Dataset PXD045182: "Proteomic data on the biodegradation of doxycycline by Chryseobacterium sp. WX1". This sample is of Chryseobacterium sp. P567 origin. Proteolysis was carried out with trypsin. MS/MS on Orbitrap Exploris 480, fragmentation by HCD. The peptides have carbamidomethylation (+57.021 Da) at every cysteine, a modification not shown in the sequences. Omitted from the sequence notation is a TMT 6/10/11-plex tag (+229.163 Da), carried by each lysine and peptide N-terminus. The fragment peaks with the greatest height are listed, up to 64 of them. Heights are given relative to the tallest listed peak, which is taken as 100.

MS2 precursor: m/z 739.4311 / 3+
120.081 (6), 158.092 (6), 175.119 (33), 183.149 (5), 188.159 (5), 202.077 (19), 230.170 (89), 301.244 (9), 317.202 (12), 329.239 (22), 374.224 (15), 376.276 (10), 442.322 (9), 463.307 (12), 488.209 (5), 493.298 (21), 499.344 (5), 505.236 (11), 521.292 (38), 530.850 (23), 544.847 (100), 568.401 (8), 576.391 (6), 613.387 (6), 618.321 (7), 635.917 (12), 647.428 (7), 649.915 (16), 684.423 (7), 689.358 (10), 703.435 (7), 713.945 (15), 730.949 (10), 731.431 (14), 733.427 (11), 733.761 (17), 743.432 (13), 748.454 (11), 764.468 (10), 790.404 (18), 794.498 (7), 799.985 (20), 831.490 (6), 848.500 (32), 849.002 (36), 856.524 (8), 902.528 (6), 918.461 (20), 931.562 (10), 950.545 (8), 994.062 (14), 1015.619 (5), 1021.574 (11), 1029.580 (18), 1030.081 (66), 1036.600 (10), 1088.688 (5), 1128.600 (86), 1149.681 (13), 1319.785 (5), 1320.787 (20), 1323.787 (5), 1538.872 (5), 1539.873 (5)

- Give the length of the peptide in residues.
  17 residues long.

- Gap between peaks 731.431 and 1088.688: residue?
  The residue matching the gap of 357.257 is lysine (K) with a TMT 6/10/11-plex tag, residue mass 357.258.

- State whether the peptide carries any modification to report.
  Nope.

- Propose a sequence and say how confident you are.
  SGFPLKPIQTAISGGER
Confidence: near certain
Other candidates: none

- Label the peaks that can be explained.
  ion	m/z
immonium F	120.081
y1-NH3	158.092
y1	175.119
tag ion	230.170
b1	317.202
b2	374.224
y5-NH3	488.209
a3	493.298
y5	505.236
b3	521.292
b6^2+	544.847
internal PLK	568.401
y6	618.321
b8^2+	649.915
y7	689.358
a5	703.435
b9^2+	713.945
b5	731.431
prec-H2O^3+	733.427
prec-NH3^3+	733.761
y12^2+	743.432
b10^2+	764.468
y8	790.404
b11^2+	799.985
y14^2+	848.500
y14^2+ M+1	849.002
b12^2+	856.524
y9	918.461
y16^2+	950.545
b6	1088.688
y11	1128.600